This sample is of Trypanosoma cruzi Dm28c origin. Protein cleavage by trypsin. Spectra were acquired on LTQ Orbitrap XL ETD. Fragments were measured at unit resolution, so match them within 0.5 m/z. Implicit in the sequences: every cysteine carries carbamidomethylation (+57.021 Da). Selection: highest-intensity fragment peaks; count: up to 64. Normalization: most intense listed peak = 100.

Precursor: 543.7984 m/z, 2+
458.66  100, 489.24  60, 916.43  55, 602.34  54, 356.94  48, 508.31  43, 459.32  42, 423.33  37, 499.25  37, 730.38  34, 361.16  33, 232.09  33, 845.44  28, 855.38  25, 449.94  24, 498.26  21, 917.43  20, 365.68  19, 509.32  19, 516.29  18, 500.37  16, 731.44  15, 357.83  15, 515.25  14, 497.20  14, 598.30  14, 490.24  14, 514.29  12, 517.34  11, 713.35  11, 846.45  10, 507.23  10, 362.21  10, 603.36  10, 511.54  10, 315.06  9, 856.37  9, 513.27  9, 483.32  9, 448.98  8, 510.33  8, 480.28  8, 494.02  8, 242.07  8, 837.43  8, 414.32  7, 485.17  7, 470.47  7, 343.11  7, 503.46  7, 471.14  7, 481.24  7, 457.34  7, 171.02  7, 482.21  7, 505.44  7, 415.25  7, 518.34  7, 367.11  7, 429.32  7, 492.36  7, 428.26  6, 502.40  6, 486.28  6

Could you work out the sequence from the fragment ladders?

Precursor m/z 543.7984, charge 2+, neutral mass 1085.582 Da.

y series, C-terminal residue first, counted from water plus a proton (19.018):
y2 232.09: +213.07 = a gap consistent with G + R, or N + V
y3 361.16: +129.07 = E
y4 489.24: +128.08 = K/Q
y5 602.34: +113.10 = L/I
y6 730.38: +128.04 = K/Q
y7 845.44: +115.06 = D
y8 916.43: +70.99 = A
From the final y ion to the full peptide (MH+): 170.16 = a gap consistent with A + V, or G + L/I

Take a proton (1.007) as the start and read the b series from the N-terminus:
b2 171.02: +170.01 = a gap consistent with A + V, or G + L/I
b3 242.07: +71.05 = A
b5 485.17: +243.10 = a gap consistent with D + K/Q, or E + N, or G + W, or R + S
b6 598.30: +113.13 = L/I
b8 855.38: +257.08 = a gap consistent with A + W, or C(+57.02) + P, or E + K/Q, or R + T
Whole peptide (MH+, less water) minus the last b ion: 213.20 = a gap consistent with G + R, or N + V

Combined: [gap 170.01]AD(K/Q)L(K/Q)E[gap 213.07]. These steps give only the mass of each gap. Each L may be isoleucine.

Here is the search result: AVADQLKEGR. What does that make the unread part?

AV accounts for the 170.01 gap (calc. 170.106).
GR accounts for the 213.07 gap (calc. 213.123).
Total: 1085.583 Da calculated, 1085.582 Da from the precursor.

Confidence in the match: 99%
Ion assignments: 171.02 b2; 232.09 y2; 242.07 b3; 343.11 y3-18; 361.16 y3; 362.21 y3 isotope; 365.68 y6^2; 423.33 y7^2; 458.66 y8^2; 471.14 y4-18; 485.17 b5; 489.24 y4; 490.24 y4 isotope; 508.31 y9^2; 598.30 b6; 602.34 y5; 603.36 y5 isotope; 713.35 y6-17; 730.38 y6; 731.44 y6 isotope; 837.43 b8-18; 845.44 y7; 846.45 y7 isotope; 855.38 b8; 856.37 b8 isotope; 916.43 y8; 917.43 y8 isotope